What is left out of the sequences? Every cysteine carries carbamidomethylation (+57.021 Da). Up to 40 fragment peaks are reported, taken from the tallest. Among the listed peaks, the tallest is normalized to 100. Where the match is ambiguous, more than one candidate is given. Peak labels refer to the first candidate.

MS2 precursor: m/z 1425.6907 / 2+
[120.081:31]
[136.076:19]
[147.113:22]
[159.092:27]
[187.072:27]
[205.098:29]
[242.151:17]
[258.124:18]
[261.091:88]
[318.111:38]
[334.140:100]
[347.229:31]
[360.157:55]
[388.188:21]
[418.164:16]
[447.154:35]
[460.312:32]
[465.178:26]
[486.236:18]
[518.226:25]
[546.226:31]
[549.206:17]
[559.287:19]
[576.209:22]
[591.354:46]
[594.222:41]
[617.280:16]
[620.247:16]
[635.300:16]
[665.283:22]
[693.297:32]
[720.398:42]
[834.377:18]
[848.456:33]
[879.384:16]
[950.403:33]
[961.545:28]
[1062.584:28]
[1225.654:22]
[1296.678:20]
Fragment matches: 147.113 y1 +K, 347.229 y3 +TV, 460.312 y4 +L, 591.354 y5 +M, 720.398 y6 +E, 848.456 y7 +Q, 961.545 y8 +L, 1062.584 y9 +T, 1225.654 y10 +Y, 1296.678 y11 +A, 205.098 b2 +FG, 334.140 b3 +E, 465.178 b4 +M, 594.222 b5 +E, 693.297 b6 +V, 879.384 b7 +W, 950.403 b8 +A, 576.209 b5-H2O, 187.072 internal GE, 242.151 internal LQ, 258.124 internal WA, 261.091 internal EM, 318.111 internal GEM, 360.157 internal MEV, 447.154 internal GEME, 486.236 internal EVWA, 120.081 imm. F, 136.076 imm. Y, 159.092 imm. W
Best match: FGEMEVWALEAYGAAYTLQEMLTVK
Confidence: 99%
Other contenders: none
PTMs: none | Mass error: +0.4 ppm | Explained intensity: 82% | From protein: DNA-directed RNA polymerase subunit beta (rpoB, B4EYU9) | Residues: 1270-1294 | Organism: Proteus mirabilis | Order not shown by the fragments: F1-G2, L9-A14, T23-V24

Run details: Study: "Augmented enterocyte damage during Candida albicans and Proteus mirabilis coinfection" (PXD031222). Species in the dataset: Candida albicans and Proteus mirabilis HI4320. Recorded for this sample: strain: HI4320; medium: KBM cell culture medium; treatment: none (unconditioned medium); time: 5 h. Protease for the digest: trypsin. Acquisition instrument: Q Exactive HF.